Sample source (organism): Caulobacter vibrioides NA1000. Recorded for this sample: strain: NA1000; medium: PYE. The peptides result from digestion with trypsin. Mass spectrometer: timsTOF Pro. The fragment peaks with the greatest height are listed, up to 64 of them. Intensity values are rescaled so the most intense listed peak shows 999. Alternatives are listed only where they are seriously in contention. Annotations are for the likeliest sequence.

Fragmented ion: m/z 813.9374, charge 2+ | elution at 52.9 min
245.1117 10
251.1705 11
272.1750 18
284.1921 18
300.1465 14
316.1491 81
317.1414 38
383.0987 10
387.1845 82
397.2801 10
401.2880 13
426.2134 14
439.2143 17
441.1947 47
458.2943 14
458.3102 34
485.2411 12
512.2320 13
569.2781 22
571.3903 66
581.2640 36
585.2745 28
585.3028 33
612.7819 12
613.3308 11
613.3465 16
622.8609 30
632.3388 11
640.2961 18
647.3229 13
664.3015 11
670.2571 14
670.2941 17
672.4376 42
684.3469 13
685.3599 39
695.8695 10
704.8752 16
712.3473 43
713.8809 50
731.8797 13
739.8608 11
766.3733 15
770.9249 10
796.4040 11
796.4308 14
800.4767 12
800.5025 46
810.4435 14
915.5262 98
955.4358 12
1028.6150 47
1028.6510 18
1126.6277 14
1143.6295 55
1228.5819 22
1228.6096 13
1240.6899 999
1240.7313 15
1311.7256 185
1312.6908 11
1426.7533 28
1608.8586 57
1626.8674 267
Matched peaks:
y3 401.2880
y4 458.3102
y5 571.3903
y6 672.4376
y7 800.5025
y8 915.5262
y9 1028.6150
y10 1143.6295
y11 1240.6899
y12 1311.7256
y13 1426.7533
y13++ 713.8809
b3 316.1491
b4 387.1845
b7 712.3473
b9 955.4358
y10-NH3 1126.6277
y13-H2O++ 704.8752
b6-H2O 581.2640
precursor 1626.8674
internal LGLL 397.2801
internal PDLD 441.1947
Top hit: SLDAPDLDQTLGLLR
Conf.: 99%
PTMs: none
Chemical formula: C70H119N19O25
Error: -1.4 ppm
Intensity explained: 76%
Backbone bonds with an ion: 11 of 14
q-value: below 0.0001
Source protein: ATP-dependent dethiobiotin synthetase BioD (bioD, B8GVE1)
Position in protein: 177-191
Species: Caulobacter vibrioides
Neutral mass: 1625.860 Da
Specificity: one end was not made by the enzyme
Residues the ladder does not order: S1-L2, L13-R15